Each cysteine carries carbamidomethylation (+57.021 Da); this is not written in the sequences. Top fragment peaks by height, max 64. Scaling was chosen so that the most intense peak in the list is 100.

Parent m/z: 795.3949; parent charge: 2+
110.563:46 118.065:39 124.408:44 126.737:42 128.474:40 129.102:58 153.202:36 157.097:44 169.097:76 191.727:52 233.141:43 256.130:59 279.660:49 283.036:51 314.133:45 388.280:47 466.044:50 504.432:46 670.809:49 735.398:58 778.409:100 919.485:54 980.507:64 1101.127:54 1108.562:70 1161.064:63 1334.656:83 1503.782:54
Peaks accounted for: y_7 (778.41); y_9 (980.51); y_10 (1108.56); y_12 (1334.66); b_2 (169.10); b_3 (256.13); y_1-H2O (129.10); int SPE (314.13)
Call: PASPEQTTPVSQGYK
Chance of being right: 0.90
Also possible: -
Modifications: none; Molecular formula: C69H108N18O25; Theoretical neutral mass: 1588.7733 Da; Precursor mass error: +1.2 ppm; Explained intensity: 37%; Cleavages seen: 5 of 14; Protein match: Neurabin-1 (ppp1r9ala, A0A671YJA8); Protein positions: 334-348; Measured neutral mass: 1588.775 Da; Residues the ladder does not order: P1-A2, P4-E5, P9-K15

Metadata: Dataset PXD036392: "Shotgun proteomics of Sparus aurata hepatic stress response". Biological source: Sparus aurata. Experimental condition: material: liver; trial: net handling; time: 45 days. The proteins were cleaved with trypsin. Spectra were acquired on Q Exactive.